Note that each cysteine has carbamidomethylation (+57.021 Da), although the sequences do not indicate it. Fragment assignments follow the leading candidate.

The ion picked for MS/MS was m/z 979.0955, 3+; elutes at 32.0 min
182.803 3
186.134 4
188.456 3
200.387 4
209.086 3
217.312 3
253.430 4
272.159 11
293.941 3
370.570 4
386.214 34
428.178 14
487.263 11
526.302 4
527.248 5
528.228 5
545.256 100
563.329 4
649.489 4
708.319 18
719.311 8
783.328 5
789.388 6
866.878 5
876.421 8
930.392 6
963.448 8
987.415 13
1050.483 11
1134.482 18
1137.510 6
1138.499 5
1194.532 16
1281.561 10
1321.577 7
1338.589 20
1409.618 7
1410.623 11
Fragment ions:
386.214: y4
487.263: y5 +T
789.388: y8 +SSQ
876.421: y9 +S
963.448: y10 +S
1050.483: y11 +S
1137.510: y12 +S
1194.532: y13 +G
1281.561: y14 +S
1338.589: y15 +G
1409.618: y16 +A
783.328: b8
930.392: b9 +F
987.415: b10 +G
1134.482: b11 +F
1321.577: y15-NH3
719.311: b14-H2O^2+
1410.623: y16 isotope
Proposed peptide: AAHEESTGFGFYGTAAGSGSSSSSSQTPGGR
Chance of being right: 99%
Modified residues: none
Elemental formula: C121H179N37O49
Protein's organism: Chaetomium thermophilum
Observed mass: 2934.265 Da
Order not shown by the fragments: A1-G8, Y12-A15, S24-Q26, P28-R31

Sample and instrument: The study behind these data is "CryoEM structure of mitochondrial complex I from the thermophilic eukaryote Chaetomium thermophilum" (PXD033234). Organism of origin: Thermochaetoides thermophila. Sample conditions: material: purified mitochondrial complex I. Digestion protease: trypsin. Instrument = Orbitrap Fusion Lumos; fragmentation = HCD.